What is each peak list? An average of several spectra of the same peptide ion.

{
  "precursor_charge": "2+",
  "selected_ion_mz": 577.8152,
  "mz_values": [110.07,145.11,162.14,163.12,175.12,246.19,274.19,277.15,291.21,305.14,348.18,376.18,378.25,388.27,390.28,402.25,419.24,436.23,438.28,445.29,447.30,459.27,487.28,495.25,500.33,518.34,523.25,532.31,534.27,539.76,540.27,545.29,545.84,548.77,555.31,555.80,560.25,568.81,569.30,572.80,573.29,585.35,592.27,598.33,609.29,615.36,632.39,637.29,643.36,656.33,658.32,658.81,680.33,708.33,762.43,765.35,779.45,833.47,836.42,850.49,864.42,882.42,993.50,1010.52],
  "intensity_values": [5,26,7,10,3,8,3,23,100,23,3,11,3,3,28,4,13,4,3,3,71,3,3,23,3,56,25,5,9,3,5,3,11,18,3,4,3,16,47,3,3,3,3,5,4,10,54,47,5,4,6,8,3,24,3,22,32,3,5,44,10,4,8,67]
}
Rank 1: (itraq4)-C(cam)AFNAGVK(itraq4)
Est. probability: 99%
PTMs: an iTRAQ 4-plex tag on the N-terminus, carbamidomethylation on C1 and an iTRAQ 4-plex tag on K8
Theoretical neutral mass: 1153.6157 Da
Bond coverage: 7 of 7
Residues whose order the peaks leave open: none
Annotated peaks: 145.11 cleaved tag | 274.19 y1-NH3 | 277.15 a1 | 291.21 y1 | 305.14 b1 | 348.18 a2 | 376.18 b2 | 390.28 y2 | 447.30 y3 | 495.25 a3 | 500.33 y4-H2O | 518.34 y4 | 523.25 b3 | 568.81 precursor-H2O^2 | 569.30 precursor-NH3^2 | 609.29 a4 | 615.36 y5-NH3 | 632.39 y5 | 637.29 b4 | 680.33 a5 | 708.33 b5 | 762.43 y6-NH3 | 765.35 b6 | 779.45 y6 | 833.47 y7-NH3 | 836.42 a7 | 850.49 y7 | 864.42 b7

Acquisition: Sampled organism(s): Plasmodium falciparum. Fragmentation was done with HCD.